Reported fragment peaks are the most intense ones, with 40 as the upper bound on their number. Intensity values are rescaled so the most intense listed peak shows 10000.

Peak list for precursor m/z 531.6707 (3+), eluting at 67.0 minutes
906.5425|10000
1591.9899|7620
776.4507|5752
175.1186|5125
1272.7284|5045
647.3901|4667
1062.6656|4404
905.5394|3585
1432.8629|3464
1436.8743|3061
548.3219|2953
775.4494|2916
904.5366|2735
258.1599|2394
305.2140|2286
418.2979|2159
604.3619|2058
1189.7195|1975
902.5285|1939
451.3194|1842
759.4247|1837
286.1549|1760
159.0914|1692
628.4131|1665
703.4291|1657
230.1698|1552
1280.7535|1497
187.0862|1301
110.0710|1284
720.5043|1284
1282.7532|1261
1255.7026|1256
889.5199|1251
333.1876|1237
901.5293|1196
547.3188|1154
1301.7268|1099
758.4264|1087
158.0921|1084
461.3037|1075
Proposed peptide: [+304.2071]-VGISPDK[+304.2071]LR
Chance of being right: 0.90
Formula: C59[13C]14H127N15[15N]4O19 | Bond coverage: 4 of 8 | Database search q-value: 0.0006 | Protein match: Glycine--tRNA ligase (Gars1, Q9CZD3) | Location: 410-418 | Species: Mus musculus | Precursor neutral mass: 1591.990 Da | Order not shown by the fragments: I3-D6, K7-L8
Ion assignments: 158.0921 is y1-NH3, 175.1186 is y1, 305.2140 is whole tag, 461.3037 is b2, 720.5043 is y3, 1189.7195 is y8

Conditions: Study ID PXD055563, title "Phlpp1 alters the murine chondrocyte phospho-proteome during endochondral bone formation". This sample is of Mus musculus origin. The sample: material: chondrocytes; extract: total protein (unenriched); fraction: 03. Digestion protease: trypsin. The peptides were measured on Orbitrap Fusion Lumos.